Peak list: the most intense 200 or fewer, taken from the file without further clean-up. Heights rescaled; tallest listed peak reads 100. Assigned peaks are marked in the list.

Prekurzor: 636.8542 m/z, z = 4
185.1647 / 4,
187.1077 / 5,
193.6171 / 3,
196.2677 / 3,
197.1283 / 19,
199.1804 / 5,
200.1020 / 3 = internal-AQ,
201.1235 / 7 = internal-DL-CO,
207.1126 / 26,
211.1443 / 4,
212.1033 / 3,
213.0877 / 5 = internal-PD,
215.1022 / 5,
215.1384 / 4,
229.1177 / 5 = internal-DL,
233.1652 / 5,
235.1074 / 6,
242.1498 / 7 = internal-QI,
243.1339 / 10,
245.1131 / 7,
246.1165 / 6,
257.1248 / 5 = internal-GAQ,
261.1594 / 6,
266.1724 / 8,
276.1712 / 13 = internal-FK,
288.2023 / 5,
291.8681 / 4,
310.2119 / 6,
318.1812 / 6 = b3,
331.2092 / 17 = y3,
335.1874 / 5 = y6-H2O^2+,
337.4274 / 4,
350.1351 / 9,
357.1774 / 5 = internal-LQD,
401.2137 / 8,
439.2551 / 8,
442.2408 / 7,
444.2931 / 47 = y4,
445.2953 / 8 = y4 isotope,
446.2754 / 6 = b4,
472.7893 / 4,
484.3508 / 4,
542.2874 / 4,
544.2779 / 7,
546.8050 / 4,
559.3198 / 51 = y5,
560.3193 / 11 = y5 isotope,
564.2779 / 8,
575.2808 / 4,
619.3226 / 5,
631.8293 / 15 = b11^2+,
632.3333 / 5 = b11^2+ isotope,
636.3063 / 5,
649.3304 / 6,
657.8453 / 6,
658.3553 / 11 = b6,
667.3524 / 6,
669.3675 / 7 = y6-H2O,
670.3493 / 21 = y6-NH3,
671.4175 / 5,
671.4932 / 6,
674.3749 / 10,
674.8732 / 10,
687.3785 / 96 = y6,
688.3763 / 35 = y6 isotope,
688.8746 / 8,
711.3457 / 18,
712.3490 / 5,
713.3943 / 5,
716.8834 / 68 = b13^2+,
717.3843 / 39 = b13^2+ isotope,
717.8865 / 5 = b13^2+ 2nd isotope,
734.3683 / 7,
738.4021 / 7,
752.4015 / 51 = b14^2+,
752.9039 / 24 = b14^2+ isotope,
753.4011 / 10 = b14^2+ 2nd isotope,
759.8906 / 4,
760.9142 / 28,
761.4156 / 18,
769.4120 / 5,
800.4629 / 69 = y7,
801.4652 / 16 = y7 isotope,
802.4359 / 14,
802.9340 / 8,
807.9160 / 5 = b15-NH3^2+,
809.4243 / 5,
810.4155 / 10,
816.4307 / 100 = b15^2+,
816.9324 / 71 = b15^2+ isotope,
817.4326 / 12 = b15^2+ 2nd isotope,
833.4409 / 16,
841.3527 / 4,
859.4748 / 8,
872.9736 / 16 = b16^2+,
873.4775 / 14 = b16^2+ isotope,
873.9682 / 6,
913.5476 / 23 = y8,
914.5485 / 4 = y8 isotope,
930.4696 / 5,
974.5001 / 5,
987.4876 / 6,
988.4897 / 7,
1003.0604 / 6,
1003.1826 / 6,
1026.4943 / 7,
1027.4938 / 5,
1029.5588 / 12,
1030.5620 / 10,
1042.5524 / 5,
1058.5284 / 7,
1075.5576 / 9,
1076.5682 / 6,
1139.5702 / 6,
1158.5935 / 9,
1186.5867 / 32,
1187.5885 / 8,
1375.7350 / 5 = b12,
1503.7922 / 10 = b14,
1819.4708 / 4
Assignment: LGFKPDLRDYGIGAQILQDLGVR
Assignment confidence: 0.99
Formula: C115H186N32O33 | Precursor error: +0.7 ppm | Backbone bonds with an ion: 13 of 22 | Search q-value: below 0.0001 | Organism: Chlorobaculum tepidum | Measured neutral mass: 2543.388 Da

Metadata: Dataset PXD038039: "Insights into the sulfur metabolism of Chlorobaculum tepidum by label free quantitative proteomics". Species of origin: Chlorobaculum tepidum TLS. Experimental condition: material: whole cell lysate; time: 40 hours post incubation. Protease used: trypsin. Fragmented by HCD.